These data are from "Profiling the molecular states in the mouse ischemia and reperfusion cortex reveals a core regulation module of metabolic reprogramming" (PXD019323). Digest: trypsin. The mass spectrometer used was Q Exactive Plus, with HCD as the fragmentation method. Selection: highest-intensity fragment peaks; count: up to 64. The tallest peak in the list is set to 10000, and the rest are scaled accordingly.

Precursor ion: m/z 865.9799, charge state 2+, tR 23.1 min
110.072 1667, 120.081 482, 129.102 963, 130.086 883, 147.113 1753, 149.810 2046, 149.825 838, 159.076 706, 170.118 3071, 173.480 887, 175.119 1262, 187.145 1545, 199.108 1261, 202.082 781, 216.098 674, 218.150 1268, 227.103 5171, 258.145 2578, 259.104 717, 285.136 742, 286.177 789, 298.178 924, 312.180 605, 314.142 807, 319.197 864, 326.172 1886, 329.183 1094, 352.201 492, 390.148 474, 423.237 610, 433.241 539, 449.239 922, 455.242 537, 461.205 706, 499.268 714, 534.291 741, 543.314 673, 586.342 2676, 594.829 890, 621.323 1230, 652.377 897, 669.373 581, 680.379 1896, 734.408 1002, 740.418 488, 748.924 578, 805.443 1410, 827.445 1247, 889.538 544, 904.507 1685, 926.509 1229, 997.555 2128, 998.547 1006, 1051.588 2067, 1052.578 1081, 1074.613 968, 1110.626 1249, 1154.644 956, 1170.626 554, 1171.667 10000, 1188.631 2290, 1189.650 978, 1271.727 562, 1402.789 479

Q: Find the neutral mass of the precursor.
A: That works out to 1729.945 Da: (m/z − 1.00728) × 2.

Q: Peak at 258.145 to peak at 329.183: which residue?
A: Gap 71.038: alanine (A), residue mass 71.037.

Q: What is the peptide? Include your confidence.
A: SAVAK(hib)HFVALSTNTAK - 90%

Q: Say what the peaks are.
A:
m/z 110.07: imm. H
m/z 120.08: imm. F
m/z 129.10: y1-H2O
m/z 130.09: y1-NH3
m/z 147.11: y1
m/z 159.08: b2
m/z 216.10: internal TN
m/z 218.15: y2
m/z 258.15: b3
m/z 285.14: internal HF
m/z 286.18: internal AK(hib)
m/z 319.20: y3
m/z 329.18: b4
m/z 352.20: internal K(hib)H
m/z 423.24: internal AK(hib)H
m/z 433.24: y4
m/z 455.24: b8-NH3 2+
m/z 499.27: b9 2+
m/z 534.29: y5
m/z 543.31: b5
m/z 594.83: y11 2+
m/z 621.32: y6
m/z 652.38: a6
m/z 680.38: b6
m/z 734.41: y7
m/z 805.44: y8
m/z 827.45: b7
m/z 904.51: y9
m/z 926.51: b8
m/z 997.56: b9
m/z 1051.59: y10
m/z 1110.63: b10
m/z 1170.63: y11-H2O
m/z 1188.63: y11
m/z 1402.79: y12

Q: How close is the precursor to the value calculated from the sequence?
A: The calculated m/z equals 865.9754; accordingly, the error equals +5.2 ppm.

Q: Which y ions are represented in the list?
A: y1, y2, y3, y4, y5, y6, y7, y8, y9, y10, y11 and y12.